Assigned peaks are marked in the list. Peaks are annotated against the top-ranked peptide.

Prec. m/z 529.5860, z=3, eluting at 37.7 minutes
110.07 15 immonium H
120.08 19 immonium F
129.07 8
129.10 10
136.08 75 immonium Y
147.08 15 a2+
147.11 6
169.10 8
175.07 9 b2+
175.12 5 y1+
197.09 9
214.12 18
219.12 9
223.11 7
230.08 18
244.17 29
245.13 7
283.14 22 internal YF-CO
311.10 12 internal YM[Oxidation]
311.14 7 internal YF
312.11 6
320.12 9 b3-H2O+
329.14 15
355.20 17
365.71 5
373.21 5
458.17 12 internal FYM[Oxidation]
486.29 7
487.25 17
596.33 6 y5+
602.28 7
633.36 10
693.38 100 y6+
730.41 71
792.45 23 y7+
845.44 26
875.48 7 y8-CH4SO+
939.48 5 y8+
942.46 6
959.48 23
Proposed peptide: SSYFYM[Oxidation]VPGHNIR
ID confidence: 0.99
Modified residues: oxidation on M6 | Formula: C72H103N19O20S | Calculated mass: 1585.7347 Da | Bonds covered: 6 of 12 | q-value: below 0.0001 | Precursor neutral mass: 1585.736 Da | Stretches of unproven order: Y3-Y5, G9-I12

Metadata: The sample was sourced from Sordaria macrospora. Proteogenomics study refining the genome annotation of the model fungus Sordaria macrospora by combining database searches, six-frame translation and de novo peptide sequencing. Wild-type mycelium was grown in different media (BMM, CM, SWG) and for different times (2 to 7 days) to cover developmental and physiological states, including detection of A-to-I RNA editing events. Sample conditions: strain: R19027 (wild type); genotype: wild type; genome: PRJNA391581; material: mycelium; time: 7 days; medium: BMM liquid medium; method: trypsin digestion, pH 8. Protein digestion was performed with trypsin.